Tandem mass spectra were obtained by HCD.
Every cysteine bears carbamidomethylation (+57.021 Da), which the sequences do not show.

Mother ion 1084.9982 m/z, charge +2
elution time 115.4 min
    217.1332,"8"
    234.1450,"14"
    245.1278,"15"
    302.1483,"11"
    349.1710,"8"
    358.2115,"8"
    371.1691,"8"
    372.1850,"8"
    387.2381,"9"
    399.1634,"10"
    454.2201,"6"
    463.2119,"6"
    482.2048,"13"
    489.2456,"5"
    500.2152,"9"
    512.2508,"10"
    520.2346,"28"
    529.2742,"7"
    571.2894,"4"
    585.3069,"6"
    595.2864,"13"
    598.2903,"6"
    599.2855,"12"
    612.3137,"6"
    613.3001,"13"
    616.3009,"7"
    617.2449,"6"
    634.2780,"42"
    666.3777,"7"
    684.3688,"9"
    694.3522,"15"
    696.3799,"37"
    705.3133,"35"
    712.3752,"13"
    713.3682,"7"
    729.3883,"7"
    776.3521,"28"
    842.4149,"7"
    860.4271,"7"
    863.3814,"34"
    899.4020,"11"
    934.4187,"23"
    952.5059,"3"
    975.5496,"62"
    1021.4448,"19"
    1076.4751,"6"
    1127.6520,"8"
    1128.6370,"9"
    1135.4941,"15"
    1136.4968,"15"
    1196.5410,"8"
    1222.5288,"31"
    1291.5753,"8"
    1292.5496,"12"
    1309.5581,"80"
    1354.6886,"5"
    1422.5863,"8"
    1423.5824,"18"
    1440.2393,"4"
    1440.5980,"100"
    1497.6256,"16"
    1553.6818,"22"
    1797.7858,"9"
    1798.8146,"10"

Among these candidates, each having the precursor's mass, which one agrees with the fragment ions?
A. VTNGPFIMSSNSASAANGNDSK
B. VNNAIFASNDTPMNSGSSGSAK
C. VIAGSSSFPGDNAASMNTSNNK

A fits best. Looking at matched b and y ions, we get 21 for A, 0 for B and 0 for C.

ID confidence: confident, 99%
Ion assignments: 234.1450 = y2; 349.1710 = y3; 463.2119 = y4; 520.2346 = y5; 634.2780 = y6; 705.3133 = y7; 776.3521 = y8; 863.3814 = y9; 934.4187 = y10; 1021.4448 = y11; 1135.4941 = y12; 1222.5288 = y13; 1309.5581 = y14; 1440.5980 = y15; 1553.6818 = y16; 1797.7858 = y18; 899.4020 = y18^2+; 372.1850 = b4; 616.3009 = b6; 729.3883 = b7; 860.4271 = b8; 617.2449 = y6-17; 1422.5863 = y15-18; 1423.5824 = y15-17; 598.2903 = b6-18; 599.2855 = b6-17; 842.4149 = b8-18; 1076.4751 = p-17^2+; 217.1332 = int. PF-28; 245.1278 = int. PF; 302.1483 = int. GPF; 358.2115 = int. PFI; 1136.4968 = y12 M+1